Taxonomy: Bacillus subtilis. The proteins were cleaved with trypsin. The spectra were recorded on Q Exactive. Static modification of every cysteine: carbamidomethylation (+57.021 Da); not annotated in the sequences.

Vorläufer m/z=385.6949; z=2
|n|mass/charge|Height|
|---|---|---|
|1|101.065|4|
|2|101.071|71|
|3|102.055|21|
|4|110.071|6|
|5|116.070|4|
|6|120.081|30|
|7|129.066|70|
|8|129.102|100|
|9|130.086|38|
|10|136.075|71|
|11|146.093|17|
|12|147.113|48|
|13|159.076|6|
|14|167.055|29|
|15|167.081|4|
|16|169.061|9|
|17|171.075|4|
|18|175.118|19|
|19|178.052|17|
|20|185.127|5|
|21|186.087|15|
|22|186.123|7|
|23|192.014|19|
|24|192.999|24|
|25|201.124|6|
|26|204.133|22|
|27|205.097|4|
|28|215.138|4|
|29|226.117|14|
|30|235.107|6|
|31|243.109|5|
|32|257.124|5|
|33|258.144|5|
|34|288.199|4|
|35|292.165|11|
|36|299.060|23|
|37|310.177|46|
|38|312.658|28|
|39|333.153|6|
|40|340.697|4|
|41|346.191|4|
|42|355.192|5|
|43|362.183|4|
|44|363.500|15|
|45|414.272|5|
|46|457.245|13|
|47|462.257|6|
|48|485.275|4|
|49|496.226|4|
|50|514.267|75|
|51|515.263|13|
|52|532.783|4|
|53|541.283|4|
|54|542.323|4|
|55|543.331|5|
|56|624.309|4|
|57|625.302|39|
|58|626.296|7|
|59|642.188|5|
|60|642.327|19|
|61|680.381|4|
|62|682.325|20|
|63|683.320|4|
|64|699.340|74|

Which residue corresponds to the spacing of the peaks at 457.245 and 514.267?
Gap of 57.022 observed, consistent with residue mass 57.021 for glycine (G).

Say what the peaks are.
147.113  y1 +K
310.177  y2 +Y
457.245  y3 +F
514.267  y4 +G
642.327  y5 +Q
699.340  y6 +G
129.066  b2 +AG
257.124  b3 +Q
129.102  y1-H2O
130.086  y1-NH3
292.165  y2-H2O
625.302  y5-NH3
682.325  y6-NH3
101.071  a2
186.087  internal-GQ
205.097  internal-GF
243.109  internal-GQG
333.153  internal-QGF
120.081  imm F
136.075  imm Y

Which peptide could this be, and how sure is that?
AGQGFYK (prob. 0.99)

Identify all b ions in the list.
b2 and b3.

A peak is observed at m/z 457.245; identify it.
At m/z 457.245: y3, corresponding to the last 3 residues (FYK), charge 1+.